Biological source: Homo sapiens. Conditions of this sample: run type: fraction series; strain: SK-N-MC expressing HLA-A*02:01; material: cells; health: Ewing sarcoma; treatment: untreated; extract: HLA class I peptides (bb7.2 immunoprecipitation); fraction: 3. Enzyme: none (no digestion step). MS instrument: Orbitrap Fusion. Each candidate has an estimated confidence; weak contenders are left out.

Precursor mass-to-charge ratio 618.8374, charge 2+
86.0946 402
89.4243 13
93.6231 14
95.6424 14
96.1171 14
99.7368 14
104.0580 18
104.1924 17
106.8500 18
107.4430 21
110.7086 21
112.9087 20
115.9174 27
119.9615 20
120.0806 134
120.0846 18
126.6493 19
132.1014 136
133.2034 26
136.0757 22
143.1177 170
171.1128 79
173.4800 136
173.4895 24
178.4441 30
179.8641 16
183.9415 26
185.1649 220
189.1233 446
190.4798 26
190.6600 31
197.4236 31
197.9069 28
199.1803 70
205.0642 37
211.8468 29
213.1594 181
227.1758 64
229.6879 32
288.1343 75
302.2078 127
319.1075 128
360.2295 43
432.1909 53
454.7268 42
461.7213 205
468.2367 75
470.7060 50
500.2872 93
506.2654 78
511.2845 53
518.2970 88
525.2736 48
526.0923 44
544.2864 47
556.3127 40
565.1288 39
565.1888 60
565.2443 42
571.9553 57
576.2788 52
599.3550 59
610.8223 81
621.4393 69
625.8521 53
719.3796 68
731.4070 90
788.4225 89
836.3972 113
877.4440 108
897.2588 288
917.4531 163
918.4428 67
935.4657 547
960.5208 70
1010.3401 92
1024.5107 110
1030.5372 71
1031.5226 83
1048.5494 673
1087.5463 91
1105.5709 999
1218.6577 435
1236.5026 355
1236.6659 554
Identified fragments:
- y1, 132.1014
- y2, 189.1233
- y3, 302.2078
- y5, 506.2654
- y7, 719.3796
- y9, 877.4440
- y10, 1024.5107
- b2, 213.1594
- b3, 360.2295
- b5, 518.2970
- b7, 731.4070
- b8, 788.4225
- b9, 935.4657
- b10, 1048.5494
- b11, 1105.5709
- y2-18, 171.1128
- y6-64, 556.3127
- y10-64, 960.5208
- b5-18, 500.2872
- b6-18, 599.3550
- b9-18, 917.4531
- b9-17, 918.4428
- b10-18, 1030.5372
- b10-17, 1031.5226
- a2, 185.1649
- precursor, 1236.6659
- int(GM[+15.9949]), 205.0642
- int(NGM[+15.9949]), 319.1075
- int(NGM[+15.9949]I), 432.1909
- L/I immonium, 86.0946
- F immonium, 120.0806
Assignment: VLFGTVNGM[+15.9949]IGL, 99%
Formula: C56H93N13O16S
Mass error: +1.5 ppm
Backbone bonds with an ion: 8 of 11
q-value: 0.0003
Source protein: DNA damage-binding protein 1 (DDB1, Q16531)
Protein positions: 1028-1039
Taxon: Homo sapiens
Neutral mass: 1235.660 Da
Residues whose order the peaks leave open: V1-L2, G4-T5, V6-N7